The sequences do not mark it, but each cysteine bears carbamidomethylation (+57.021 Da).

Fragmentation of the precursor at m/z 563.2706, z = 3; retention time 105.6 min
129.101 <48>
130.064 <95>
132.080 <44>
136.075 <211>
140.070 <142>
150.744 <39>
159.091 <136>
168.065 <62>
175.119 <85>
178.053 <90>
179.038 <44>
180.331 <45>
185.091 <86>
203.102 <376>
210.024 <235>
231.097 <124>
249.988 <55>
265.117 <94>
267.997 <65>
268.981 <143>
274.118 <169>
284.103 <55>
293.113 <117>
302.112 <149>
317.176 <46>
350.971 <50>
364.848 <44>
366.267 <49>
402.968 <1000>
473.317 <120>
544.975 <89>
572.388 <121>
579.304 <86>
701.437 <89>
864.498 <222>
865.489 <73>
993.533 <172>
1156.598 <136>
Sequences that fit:
#1 TEDWYEYEVAKVR (prob. 99%)
Molecular formula: C77H110N18O25; Monoisotopic mass: 1686.7890 Da; Matched intensity: 36%; Bond coverage: 8 of 12; Residues whose order the peaks leave open: T1-E2, D3-W4, A10-V12
Matched peaks: 136.08 -> imm. Y, 159.09 -> imm. W, 175.12 -> y1, 203.10 -> a2, 231.10 -> b2, 473.32 -> y4, 572.39 -> y5, 701.44 -> y6, 864.50 -> y7, 993.53 -> y8, 1156.60 -> y9

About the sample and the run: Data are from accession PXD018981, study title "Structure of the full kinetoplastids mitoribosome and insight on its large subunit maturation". The study's record names Leishmania tarentolae and Trypanosoma cruzi cruzi. Protein digestion was performed with trypsin. Instrument for these spectra: Q Exactive.